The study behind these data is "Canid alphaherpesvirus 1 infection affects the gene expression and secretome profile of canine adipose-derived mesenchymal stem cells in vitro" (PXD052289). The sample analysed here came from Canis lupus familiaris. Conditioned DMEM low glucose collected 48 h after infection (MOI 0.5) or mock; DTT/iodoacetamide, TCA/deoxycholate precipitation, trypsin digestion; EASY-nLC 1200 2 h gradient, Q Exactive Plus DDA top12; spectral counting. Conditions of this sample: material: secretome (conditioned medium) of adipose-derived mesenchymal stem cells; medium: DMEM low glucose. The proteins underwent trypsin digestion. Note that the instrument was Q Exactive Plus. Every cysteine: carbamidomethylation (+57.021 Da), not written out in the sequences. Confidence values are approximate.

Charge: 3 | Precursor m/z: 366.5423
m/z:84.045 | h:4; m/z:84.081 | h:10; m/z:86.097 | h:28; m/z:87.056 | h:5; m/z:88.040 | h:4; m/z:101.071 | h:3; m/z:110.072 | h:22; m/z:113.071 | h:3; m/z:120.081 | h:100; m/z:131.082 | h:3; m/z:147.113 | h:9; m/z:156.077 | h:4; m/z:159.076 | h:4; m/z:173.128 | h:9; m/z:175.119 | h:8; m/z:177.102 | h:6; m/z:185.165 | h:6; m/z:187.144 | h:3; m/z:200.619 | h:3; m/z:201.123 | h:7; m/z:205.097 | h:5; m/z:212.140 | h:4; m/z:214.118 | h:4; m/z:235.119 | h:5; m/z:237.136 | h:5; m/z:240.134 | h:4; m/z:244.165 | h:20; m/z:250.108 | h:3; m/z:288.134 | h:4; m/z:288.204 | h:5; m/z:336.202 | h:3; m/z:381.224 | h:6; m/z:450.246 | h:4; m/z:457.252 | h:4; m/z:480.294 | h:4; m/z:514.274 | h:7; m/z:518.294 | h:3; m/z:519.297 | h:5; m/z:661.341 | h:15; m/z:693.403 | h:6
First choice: FGTVNVVHPK
Reliability: 0.99
Modifications: none
Elemental formula: C51H80N14O13
Precursor error: +1.9 ppm
Bonds covered: 6 of 9
Fragment matches:
ion	m/z
imm. K-NH3	84.081
imm. N	87.056
imm. H	110.072
imm. F	120.081
internal GT-CO	131.082
y1	147.113
internal GT	159.076
internal TV-CO	173.128
a2	177.102
internal TV	201.123
b2	205.097
internal VN	214.118
internal HP	235.119
internal VH	237.136
y2	244.165
b3-H2O	288.134
internal VVH	336.202
y3	381.224
internal NVVH	450.246
y4	480.294
y6	693.403